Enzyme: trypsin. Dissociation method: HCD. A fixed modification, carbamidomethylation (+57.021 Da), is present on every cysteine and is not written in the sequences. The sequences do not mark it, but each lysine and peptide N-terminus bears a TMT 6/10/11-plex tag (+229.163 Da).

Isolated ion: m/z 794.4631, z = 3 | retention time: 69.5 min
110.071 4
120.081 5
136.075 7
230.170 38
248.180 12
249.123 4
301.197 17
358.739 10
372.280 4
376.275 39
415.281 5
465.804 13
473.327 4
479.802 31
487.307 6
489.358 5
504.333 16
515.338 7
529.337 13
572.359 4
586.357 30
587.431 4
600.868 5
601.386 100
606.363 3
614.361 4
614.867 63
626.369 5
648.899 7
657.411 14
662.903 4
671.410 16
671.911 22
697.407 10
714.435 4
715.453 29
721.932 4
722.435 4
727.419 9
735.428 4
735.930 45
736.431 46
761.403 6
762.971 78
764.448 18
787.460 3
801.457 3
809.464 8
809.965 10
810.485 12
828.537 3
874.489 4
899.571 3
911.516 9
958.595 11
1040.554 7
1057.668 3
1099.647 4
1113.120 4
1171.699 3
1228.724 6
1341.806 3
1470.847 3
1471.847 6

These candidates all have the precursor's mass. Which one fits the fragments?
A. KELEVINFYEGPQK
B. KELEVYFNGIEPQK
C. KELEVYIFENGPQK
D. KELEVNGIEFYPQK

D = KELEVNGIEFYPQK.

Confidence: 99%
Marked peaks:
601.386  y3
614.867  b7^2+
736.431  b9^2+ M+1
735.930  b9^2+
376.275  y1
230.170  whole tag
479.802  b4^2+
586.357  b6^2+
671.911  b8^2+ M+1
764.448  y4
301.197  y3^2+
671.410  b8^2+
504.333  y2
529.337  b5^2+
958.595  b4
358.739  b2^2+
809.965  b10^2+ M+1
727.419  b9-NH3^2+
911.516  y5
809.464  b10^2+
136.075  Y immonium
1040.554  y6
1228.724  b7
487.307  y2-NH3
120.081  F immonium
415.281  b3^2+
587.431  b1
1171.699  b6
1470.847  b9
1057.668  b5
1341.806  b8